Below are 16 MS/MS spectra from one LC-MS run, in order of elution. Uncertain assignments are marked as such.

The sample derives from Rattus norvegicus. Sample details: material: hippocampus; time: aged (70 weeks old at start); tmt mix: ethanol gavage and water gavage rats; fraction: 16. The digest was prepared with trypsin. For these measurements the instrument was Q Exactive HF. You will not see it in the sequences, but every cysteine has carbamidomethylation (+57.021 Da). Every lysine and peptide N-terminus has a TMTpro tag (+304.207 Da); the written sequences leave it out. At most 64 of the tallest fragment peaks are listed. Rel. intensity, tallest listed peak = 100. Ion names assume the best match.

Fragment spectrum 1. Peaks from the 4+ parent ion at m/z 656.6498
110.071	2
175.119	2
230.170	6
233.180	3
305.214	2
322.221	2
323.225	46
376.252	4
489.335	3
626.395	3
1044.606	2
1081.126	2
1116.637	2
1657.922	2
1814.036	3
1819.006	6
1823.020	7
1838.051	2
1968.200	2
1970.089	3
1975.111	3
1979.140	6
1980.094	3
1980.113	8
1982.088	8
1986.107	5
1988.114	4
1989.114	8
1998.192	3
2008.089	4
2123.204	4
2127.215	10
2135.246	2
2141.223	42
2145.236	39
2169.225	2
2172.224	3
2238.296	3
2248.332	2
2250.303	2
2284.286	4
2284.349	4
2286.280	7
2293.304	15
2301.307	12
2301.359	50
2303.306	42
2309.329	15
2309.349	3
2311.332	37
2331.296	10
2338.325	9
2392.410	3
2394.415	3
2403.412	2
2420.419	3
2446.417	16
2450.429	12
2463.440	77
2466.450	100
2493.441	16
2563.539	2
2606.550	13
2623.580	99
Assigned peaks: no ion series assigned
Leading candidate: none found
Neutral mass: 2622.570 Da

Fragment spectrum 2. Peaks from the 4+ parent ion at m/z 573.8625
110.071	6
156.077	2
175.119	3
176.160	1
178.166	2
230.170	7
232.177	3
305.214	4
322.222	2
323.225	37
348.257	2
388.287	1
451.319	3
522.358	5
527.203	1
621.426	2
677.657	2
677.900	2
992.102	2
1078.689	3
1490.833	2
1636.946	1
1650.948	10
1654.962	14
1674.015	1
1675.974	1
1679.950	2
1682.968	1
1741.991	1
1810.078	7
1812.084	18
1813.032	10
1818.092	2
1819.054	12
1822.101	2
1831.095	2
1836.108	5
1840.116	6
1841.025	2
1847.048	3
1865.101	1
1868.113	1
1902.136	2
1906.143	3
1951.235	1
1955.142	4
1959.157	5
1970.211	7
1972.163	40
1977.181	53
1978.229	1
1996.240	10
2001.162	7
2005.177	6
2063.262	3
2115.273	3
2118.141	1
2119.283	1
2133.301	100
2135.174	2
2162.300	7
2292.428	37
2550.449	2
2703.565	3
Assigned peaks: no ion series assigned
Leading candidate: no confident match
Neutral mass: 2291.421 Da

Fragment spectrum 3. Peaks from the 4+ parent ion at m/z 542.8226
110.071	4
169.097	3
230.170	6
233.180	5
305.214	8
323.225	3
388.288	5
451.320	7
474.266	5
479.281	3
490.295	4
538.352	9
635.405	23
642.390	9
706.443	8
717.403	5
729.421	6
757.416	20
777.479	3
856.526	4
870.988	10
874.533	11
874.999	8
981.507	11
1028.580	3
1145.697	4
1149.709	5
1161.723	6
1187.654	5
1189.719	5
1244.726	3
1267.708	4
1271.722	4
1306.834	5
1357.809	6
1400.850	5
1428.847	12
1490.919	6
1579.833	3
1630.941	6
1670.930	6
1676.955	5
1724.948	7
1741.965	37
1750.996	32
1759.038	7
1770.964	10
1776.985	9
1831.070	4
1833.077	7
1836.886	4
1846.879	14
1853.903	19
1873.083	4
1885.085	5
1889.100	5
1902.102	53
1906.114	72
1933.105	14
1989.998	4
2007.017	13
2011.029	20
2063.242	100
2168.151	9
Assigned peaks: no ion series assigned
Leading candidate: no reliable match
Neutral mass: 2167.261 Da

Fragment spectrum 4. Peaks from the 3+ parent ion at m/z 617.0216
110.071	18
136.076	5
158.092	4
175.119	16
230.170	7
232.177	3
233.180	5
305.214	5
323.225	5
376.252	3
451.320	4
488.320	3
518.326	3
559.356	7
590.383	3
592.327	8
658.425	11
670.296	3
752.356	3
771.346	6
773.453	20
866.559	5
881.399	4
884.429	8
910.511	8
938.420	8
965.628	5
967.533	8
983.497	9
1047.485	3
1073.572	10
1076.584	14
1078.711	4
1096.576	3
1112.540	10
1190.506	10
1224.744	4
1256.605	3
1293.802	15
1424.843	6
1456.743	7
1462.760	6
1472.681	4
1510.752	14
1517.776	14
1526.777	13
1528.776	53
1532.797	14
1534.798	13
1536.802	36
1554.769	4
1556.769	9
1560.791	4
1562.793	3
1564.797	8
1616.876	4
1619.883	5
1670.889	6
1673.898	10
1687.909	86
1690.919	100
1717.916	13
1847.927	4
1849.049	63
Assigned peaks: no ion series assigned
Leading candidate: not identified
Neutral mass: 1848.043 Da
Several fragments fit a peptide of similar m/z: ATDCEGHDVASLLR, charge 3, m/z 616.65; its peaks: y1 175.119, y4 488.320, y5 559.356, b3 592.327, y6 658.425, b4 752.356, y7 773.453, b5 881.399, y8 910.511, b6 938.420, y9 967.533, y10 1096.576, b8 1190.506, y11 1256.605, y13 1472.681

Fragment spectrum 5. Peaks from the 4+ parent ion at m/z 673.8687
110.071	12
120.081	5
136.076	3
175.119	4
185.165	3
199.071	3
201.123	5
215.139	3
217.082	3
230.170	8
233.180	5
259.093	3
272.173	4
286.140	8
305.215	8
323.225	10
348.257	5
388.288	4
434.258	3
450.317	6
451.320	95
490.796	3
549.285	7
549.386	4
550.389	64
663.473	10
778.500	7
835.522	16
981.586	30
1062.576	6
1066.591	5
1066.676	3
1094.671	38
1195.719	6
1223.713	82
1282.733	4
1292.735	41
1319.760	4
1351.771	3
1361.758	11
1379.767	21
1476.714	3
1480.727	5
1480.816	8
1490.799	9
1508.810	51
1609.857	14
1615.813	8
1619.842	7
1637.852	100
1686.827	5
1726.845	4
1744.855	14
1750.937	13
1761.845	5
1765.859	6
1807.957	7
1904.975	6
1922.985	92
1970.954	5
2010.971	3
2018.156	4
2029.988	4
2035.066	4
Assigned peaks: no ion series assigned
Leading candidate: unknown
Neutral mass: 2691.446 Da

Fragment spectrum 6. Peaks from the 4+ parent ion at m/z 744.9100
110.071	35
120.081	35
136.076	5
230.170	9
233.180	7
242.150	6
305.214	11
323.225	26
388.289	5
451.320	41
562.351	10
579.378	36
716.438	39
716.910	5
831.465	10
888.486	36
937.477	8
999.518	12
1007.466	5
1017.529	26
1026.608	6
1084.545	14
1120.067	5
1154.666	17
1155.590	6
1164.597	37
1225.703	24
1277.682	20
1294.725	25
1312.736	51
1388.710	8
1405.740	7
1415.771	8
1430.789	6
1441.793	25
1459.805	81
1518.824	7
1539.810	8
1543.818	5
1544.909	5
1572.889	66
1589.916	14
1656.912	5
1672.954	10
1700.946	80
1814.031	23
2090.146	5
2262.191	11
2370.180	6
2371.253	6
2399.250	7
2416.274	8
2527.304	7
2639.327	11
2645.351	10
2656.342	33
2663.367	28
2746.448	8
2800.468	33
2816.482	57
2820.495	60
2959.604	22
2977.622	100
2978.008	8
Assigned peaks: no ion series assigned
Leading candidate: no reliable match
Neutral mass: 2975.611 Da

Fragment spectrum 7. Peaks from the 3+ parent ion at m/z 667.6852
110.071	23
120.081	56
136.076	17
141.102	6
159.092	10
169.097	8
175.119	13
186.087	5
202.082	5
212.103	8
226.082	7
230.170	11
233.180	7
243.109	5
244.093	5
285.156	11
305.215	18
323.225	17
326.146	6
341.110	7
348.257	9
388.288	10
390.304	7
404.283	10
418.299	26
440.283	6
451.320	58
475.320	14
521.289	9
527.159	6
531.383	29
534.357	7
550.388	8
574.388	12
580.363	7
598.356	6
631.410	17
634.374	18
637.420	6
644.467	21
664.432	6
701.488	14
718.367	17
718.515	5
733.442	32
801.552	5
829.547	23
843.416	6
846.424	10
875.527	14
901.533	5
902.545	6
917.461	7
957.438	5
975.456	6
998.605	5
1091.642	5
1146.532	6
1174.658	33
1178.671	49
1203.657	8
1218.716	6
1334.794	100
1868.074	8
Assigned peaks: no ion series assigned
Leading candidate: not identified
Neutral mass: 2000.034 Da

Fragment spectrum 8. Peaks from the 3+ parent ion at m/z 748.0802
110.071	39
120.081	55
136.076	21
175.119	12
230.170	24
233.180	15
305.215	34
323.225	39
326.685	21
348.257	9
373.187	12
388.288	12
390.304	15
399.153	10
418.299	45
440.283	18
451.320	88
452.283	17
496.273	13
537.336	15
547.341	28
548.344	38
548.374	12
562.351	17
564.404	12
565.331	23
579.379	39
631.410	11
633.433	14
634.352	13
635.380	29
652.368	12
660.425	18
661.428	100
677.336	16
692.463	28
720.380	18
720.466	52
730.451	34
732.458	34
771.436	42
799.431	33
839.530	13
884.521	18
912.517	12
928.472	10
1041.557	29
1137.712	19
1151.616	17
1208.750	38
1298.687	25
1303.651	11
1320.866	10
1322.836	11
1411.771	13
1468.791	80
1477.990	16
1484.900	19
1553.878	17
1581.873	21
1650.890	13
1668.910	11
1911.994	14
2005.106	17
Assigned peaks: no ion series assigned
Leading candidate: unassigned
Neutral mass: 2241.219 Da

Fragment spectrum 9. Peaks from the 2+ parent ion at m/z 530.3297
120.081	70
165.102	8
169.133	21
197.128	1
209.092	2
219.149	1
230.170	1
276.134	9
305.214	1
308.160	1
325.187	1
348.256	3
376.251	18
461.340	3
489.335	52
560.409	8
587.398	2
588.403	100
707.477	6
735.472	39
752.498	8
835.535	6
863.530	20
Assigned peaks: no ion series assigned
Leading candidate: no peptide assigned
Neutral mass: 1058.645 Da

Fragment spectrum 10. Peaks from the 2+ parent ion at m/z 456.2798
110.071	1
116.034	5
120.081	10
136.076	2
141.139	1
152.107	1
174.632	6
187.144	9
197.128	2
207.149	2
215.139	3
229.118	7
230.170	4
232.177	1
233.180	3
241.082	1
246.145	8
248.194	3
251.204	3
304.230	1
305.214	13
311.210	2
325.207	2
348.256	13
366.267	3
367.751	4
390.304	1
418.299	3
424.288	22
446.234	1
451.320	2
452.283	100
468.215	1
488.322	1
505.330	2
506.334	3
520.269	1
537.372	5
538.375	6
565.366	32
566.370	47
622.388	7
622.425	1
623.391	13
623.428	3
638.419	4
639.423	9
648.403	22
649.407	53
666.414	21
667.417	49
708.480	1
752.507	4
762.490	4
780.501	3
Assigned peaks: no ion series assigned
Leading candidate: none found
Neutral mass: 910.545 Da

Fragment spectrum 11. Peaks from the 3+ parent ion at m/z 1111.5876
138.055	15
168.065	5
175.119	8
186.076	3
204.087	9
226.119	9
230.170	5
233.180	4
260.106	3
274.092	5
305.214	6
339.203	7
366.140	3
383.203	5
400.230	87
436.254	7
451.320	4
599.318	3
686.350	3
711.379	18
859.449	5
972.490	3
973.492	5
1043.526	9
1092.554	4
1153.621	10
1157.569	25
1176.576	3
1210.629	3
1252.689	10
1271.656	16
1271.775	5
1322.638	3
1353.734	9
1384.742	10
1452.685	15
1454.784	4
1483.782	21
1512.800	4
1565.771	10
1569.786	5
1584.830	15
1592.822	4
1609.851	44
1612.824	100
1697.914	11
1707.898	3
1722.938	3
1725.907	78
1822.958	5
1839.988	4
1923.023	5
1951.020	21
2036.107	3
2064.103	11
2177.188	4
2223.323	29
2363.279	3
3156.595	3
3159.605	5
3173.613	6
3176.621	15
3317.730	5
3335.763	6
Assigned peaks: no ion series assigned
Leading candidate: unassigned
Neutral mass: 3331.741 Da

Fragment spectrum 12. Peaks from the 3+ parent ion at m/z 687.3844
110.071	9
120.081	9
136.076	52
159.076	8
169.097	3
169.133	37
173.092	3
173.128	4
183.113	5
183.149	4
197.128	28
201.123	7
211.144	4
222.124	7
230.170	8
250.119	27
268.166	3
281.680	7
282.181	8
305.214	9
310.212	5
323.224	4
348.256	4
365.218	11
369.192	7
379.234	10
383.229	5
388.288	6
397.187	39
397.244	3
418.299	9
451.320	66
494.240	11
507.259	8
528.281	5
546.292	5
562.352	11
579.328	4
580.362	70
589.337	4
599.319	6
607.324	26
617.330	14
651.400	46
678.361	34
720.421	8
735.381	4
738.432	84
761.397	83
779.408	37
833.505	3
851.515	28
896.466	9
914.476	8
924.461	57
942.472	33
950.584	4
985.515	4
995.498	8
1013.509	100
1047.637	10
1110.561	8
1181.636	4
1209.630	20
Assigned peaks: no ion series assigned
Leading candidate: not identified
Neutral mass: 2059.131 Da

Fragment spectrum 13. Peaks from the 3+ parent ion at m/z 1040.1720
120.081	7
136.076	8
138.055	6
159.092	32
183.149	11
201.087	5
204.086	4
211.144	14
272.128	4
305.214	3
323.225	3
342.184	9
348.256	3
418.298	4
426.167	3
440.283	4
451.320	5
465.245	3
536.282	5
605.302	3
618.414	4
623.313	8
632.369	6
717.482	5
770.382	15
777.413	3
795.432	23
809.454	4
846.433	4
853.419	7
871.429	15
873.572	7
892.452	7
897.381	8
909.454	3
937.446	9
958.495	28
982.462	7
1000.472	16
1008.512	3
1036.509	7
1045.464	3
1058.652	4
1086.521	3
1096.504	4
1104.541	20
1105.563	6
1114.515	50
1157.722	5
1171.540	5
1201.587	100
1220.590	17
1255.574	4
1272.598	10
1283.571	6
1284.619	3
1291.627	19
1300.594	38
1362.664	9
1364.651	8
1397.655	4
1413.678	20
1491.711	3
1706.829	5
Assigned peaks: no ion series assigned
Leading candidate: unknown
Neutral mass: 3117.494 Da

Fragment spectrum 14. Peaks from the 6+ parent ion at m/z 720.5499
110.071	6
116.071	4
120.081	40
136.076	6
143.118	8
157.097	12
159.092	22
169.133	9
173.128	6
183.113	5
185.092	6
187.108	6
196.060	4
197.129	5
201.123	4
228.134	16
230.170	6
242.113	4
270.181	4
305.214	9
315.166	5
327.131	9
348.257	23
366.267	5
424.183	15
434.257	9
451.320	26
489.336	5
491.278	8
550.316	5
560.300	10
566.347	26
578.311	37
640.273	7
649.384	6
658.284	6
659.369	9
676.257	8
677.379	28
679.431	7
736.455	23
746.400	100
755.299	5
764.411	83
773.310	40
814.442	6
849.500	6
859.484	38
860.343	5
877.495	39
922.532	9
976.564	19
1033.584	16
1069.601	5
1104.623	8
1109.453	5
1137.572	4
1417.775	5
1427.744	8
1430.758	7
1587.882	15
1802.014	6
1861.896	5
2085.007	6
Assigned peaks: no ion series assigned
Leading candidate: unidentified
Neutral mass: 4317.256 Da

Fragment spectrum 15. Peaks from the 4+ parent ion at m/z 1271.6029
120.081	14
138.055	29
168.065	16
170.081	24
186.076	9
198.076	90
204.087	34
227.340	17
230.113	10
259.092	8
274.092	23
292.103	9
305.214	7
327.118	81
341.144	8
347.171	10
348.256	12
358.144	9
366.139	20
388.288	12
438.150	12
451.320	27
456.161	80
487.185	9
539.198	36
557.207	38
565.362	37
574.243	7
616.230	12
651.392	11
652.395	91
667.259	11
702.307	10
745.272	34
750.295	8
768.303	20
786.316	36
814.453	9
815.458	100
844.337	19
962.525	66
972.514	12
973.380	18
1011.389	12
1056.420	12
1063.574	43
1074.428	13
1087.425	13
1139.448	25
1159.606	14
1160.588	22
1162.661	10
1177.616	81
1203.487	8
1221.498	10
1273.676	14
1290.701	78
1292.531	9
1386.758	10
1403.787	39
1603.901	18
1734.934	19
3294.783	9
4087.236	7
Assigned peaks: no ion series assigned
Leading candidate: no peptide assigned
Neutral mass: 5082.382 Da

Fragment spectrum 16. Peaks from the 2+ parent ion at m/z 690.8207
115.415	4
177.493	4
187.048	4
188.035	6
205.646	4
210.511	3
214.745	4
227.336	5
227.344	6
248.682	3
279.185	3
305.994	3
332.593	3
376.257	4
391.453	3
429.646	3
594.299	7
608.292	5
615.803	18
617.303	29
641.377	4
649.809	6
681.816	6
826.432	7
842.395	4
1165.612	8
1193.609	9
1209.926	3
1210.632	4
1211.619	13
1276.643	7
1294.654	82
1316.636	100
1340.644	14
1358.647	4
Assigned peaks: no ion series assigned
Leading candidate: no reliable match
Neutral mass: 1379.627 Da